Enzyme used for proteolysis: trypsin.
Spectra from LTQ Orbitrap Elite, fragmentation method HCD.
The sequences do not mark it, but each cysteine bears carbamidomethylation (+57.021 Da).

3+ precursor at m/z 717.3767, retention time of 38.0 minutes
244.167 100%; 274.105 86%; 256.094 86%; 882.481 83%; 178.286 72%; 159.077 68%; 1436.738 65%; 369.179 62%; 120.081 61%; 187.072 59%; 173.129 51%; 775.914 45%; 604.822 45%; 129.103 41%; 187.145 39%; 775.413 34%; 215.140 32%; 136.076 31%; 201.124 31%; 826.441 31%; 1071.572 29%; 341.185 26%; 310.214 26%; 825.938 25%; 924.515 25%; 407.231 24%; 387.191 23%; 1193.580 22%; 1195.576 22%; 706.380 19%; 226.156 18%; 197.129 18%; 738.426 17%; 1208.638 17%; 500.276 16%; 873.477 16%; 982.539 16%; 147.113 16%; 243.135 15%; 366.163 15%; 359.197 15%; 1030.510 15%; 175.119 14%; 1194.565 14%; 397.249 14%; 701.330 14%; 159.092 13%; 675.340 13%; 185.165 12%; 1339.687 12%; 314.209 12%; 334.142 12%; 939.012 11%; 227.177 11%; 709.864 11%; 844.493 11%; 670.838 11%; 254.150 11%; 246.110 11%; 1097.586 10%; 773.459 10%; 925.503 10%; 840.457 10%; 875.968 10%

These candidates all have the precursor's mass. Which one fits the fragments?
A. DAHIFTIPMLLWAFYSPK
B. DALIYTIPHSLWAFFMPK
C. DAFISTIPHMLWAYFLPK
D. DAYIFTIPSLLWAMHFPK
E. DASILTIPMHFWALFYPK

E; DASILTIPMHFWALFYPK. Matches (b and y ions) = 4 for A, 4 for B, 7 for C, 4 for D and 19 for E.

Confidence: 99%
Explained peaks: 120.081 imm F, 129.103 y1-H2O, 136.076 imm Y, 147.113 y1, 159.077 a2, 159.092 imm W, 173.129 int. SI-CO, 187.072 b2, 187.145 int. LT-CO, 197.129 int. LT-H2O, 201.124 int. SI, 215.140 int. LT, 226.156 y2-H2O, 227.177 int. IL, 244.167 y2, 246.110 a3, 256.094 b3-H2O, 274.105 b3, 314.209 int. SIL, 359.197 a4, 366.163 int. PMH, 369.179 b4-H2O, 387.191 b4, 407.231 y3, 500.276 b5, 604.822 y9 2+, 738.426 y6, 775.413 y12 2+, 775.914 y12 2+ iso1, 825.938 y13 2+, 826.441 y13 2+ iso1, 873.477 y14-H2O 2+, 882.481 y14 2+, 924.515 y7, 939.012 y15 2+, 982.539 y16 2+, 1071.572 y8, 1208.638 y9, 1339.687 y10, 1436.738 y11